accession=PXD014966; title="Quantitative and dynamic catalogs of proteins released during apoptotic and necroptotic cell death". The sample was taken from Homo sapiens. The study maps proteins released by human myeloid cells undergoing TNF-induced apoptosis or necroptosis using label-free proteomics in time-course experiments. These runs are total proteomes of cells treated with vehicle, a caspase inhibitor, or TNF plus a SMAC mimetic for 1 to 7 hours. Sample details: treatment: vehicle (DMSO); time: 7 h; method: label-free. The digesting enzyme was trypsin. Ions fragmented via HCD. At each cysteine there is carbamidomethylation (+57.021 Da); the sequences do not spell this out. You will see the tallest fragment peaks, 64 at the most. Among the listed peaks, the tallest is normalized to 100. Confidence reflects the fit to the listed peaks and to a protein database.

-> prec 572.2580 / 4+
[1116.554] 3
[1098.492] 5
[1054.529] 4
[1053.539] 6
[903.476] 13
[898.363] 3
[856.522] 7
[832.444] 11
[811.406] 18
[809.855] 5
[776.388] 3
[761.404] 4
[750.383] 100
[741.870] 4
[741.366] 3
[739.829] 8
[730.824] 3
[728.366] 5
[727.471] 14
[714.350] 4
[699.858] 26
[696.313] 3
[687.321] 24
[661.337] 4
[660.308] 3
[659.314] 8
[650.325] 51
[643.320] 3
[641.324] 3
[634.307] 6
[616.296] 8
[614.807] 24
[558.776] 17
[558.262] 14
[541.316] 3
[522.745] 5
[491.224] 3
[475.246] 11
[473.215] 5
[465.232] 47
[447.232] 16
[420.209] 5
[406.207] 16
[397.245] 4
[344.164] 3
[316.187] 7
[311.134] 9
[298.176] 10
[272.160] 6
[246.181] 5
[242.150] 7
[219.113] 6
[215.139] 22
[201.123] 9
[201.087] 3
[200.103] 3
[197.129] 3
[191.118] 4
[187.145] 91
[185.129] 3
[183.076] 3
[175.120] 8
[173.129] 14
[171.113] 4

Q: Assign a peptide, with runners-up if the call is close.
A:
#1 QAQYLGM(+15.99)SCDGPFKPDHYR - near certain

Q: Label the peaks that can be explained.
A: y1 at 175.120, b2-NH3 at 183.076, b2 at 200.103, b3-NH3 at 311.134, y5^2+ at 344.164, b4-H2O at 473.215, y3 at 475.246, b4 at 491.224, y9^2+ at 558.776, y10^2+ at 616.296, b6-H2O at 643.320, b6 at 661.337, y5 at 687.321, y11^2+ at 696.313, y12-H2O^2+ at 730.824, y12^2+ at 739.829, y9 at 1116.554

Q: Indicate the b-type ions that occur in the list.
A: b2, b4 and b6.

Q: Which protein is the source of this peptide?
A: Adenosylhomocysteinase (AHCY, P23526), residues 413 to 431.

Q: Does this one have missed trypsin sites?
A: None.

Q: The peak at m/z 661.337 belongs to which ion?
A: m/z 661.337, ion b6, the first 6 residues (QAQYLG), charge 1+.